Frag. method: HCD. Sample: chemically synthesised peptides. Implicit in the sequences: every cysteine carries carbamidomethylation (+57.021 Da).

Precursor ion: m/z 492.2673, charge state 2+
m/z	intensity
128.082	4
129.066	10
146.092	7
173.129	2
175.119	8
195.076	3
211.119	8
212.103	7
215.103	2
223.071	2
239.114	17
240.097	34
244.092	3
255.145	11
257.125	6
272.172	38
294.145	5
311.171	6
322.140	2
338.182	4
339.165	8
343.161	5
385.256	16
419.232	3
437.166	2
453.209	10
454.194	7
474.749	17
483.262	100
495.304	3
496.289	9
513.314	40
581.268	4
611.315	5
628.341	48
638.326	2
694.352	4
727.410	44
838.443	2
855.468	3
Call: QQVDQLPR - 99%
Modified residues: none
Calculated monoisotopic mass: 982.5196 Da
Mass error: +0.5 ppm
Matched intensity: 85%
Cleavages seen: 7 of 7
Neutral mass: 982.520 Da
Order not shown by the fragments: none
Peak annotations:
- 175.12: y1
- 215.10: VD internal
- 239.11: b2-H2O
- 240.10: b2-NH3
- 244.09: DQ internal
- 255.15: y2-NH3
- 257.13: b2
- 272.17: y2
- 338.18: b3-H2O
- 339.17: b3-NH3
- 343.16: QVD internal
- 385.26: y3
- 419.23: y7-H2O²⁺
- 453.21: b4-H2O
- 454.19: b4-NH3
- 483.26: precursor-H2O²⁺
- 495.30: y4-H2O
- 496.29: y4-NH3
- 513.31: y4
- 581.27: b5-H2O
- 611.32: y5-NH3
- 628.34: y5
- 694.35: b6-H2O
- 727.41: y6
- 838.44: y7-NH3
- 855.47: y7